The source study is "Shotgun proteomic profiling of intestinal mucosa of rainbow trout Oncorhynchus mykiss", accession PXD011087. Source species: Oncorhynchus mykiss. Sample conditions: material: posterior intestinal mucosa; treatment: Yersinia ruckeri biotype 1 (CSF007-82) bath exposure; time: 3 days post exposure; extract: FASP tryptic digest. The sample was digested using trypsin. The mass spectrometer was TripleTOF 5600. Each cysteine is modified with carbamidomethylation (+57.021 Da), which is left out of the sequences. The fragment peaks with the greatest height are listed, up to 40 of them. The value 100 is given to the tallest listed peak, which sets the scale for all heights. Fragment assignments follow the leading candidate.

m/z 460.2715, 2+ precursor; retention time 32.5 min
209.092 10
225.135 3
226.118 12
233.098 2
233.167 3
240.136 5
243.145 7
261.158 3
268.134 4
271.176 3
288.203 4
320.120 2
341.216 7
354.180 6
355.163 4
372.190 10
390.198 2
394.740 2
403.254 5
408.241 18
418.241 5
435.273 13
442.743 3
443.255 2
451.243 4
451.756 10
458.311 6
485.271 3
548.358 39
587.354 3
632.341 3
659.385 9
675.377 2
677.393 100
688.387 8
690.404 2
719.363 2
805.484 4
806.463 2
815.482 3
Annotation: [(225.14, "b2-H2O"), (226.12, "b2-NH3"), (233.17, "int IF-CO"), (243.15, "b2"), (261.16, "int IF"), (271.18, "y2-NH3"), (288.20, "y2"), (354.18, "b3-H2O"), (355.16, "b3-NH3"), (372.19, "b3"), (394.74, "y6-NH3 2+"), (403.25, "y6 2+"), (418.24, "y3-NH3"), (435.27, "y3"), (451.76, "p-NH3 2+"), (485.27, "b4"), (548.36, "y4"), (632.34, "b5"), (659.39, "y5-H2O"), (677.39, "y5"), (805.48, "y6")]
Candidate: NKEIFLR [99%]
Monoisotopic mass: 918.5287 Da; Mass error: -0.3 ppm; Share of listed intensity explained: 74%; Bond coverage: 5 of 6; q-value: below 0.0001